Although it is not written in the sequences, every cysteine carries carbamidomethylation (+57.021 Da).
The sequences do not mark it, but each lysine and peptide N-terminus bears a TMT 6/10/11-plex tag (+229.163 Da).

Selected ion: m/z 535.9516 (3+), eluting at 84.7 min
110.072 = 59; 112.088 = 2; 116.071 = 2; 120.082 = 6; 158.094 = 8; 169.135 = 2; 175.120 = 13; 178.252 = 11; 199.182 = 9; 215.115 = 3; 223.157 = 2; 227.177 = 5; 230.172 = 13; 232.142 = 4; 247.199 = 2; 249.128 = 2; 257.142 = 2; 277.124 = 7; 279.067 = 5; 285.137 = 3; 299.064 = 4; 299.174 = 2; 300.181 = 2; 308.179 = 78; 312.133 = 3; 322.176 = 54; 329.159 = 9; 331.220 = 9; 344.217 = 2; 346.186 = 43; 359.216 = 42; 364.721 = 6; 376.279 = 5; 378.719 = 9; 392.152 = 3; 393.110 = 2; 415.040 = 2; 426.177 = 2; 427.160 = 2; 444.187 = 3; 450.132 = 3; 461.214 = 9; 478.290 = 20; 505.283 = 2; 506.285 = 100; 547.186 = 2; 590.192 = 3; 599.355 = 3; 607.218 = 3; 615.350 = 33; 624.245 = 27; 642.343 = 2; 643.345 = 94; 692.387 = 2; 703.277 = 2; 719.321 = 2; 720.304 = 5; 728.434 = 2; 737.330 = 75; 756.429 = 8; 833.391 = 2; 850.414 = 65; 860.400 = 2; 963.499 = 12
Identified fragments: b2 (506.285); b3 (643.345); y6 (737.330); y7 (850.414); immonium H (110.072); b3(2+) (322.176); y3 (346.186); b1 (359.216); a3 (615.350); y5 (624.245); a2 (478.290); whole tag (230.172); y1 (175.120); y8 (963.499); int II-CO (199.182); b4(2+) (378.719); a1 (331.220); y3-NH3 (329.159); y4 (461.214); b4 (756.429); y1-NH3 (158.094); int LM[+31.9898] (277.124); immonium F (120.082); int II (227.177); y6-NH3 (720.304); int M[+31.9898]D (279.067); y2 (232.142); int LM[+31.9898]D (392.152); y5-NH3 (607.218); y2-NH3 (215.115); int M[+31.9898]DNG (450.132); y4-NH3 (444.187); int FH (285.137); immonium R-NH3 (112.088); a4 (728.434); y7-NH3 (833.391); int LM[+31.9898]-CO (249.128); int M[+31.9898]DN (393.110); int FH-CO (257.142); y6-H2O (719.321)
Suggested sequence: EFHIILM[+31.9898]DNGR
Estimated confidence: 90%
Chemical formula: C67[13C]4H113N18[15N]O21S | Precursor error: +9.1 ppm | Explained intensity: 84% | Bonds covered: 10 of 10 | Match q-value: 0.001 | Protein: 4Fe-4S ferredoxin-type domain-containing protein (Dhaf_3083, B8G045) | Protein positions: 286-296 | Protein's organism: Desulfitobacterium hafniense | Observed mass: 1604.833 Da | Residues whose order the peaks leave open: none

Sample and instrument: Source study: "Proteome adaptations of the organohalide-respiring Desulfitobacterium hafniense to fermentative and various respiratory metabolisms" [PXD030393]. Sample origin: Desulfitobacterium hafniense DCB-2. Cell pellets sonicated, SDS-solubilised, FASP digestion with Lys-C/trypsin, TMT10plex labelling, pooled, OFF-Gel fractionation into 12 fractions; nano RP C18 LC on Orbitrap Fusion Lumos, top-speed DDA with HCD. Experimental condition: strain: DCB-2; material: cells; extract: OFF-Gel peptide fraction; fraction: 04. The digesting enzyme was trypsin. Tandem mass spectra were obtained on Orbitrap Fusion Lumos by means of HCD fragmentation.